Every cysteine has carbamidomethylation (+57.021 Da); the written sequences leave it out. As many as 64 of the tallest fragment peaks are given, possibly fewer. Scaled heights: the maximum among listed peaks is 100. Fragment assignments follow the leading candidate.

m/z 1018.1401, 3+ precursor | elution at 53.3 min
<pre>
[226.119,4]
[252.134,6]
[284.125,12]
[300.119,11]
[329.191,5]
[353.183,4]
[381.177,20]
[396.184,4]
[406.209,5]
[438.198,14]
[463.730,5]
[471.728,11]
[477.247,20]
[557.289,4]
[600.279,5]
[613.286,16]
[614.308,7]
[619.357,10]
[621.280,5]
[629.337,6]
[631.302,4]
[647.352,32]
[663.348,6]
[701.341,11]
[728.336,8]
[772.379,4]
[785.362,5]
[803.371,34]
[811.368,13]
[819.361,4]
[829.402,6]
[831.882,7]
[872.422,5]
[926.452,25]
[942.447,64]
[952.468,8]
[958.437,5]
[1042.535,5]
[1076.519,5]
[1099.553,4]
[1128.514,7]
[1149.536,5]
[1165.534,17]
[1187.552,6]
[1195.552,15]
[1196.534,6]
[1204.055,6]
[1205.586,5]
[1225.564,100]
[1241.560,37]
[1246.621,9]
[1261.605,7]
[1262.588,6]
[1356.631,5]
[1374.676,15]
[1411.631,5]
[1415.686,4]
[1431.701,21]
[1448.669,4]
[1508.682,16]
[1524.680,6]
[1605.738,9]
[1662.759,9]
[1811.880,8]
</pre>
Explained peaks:
mz,ion
329.19,y3 +GPR
557.29,y5 +PM
614.31,y6 +G
701.34,y7 +S
772.38,y8 +A
829.40,y9 +G
942.45,y10 +P(+15.99)
471.73,y10 2+
1128.51,y12 +GE
1225.56,y13 +P
613.29,y13 2+
1411.63,y15 +GE
1524.68,y16 +P(+15.99)
811.37,y17 2+ +P
647.35,b8
1042.54,b12
1099.55,b13 +G
1246.62,b14 +F
1374.68,b15 +Q
1431.70,b16 +G
629.34,b8-H2O
619.36,a8
226.12,internal-PQ
252.13,internal-PGP
284.13,internal-GEP
300.12,internal-P(+15.99)GE
406.21,internal-PGPPG
477.25,internal-PGPPGA
600.28,internal-P(+15.99)GPQGF
Possible sequences:
1. GLPGPPGAP(+15.99)GPQGFQGPP(+15.99)GEPGEP(+15.99)GASGPMGPR (confidence 30%)
Neutral mass: 3051.398 Da

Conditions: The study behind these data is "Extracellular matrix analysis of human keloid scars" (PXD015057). In terms of species, the sample is from Homo sapiens. For digestion, trypsin was used. The measurements were made on Q Exactive.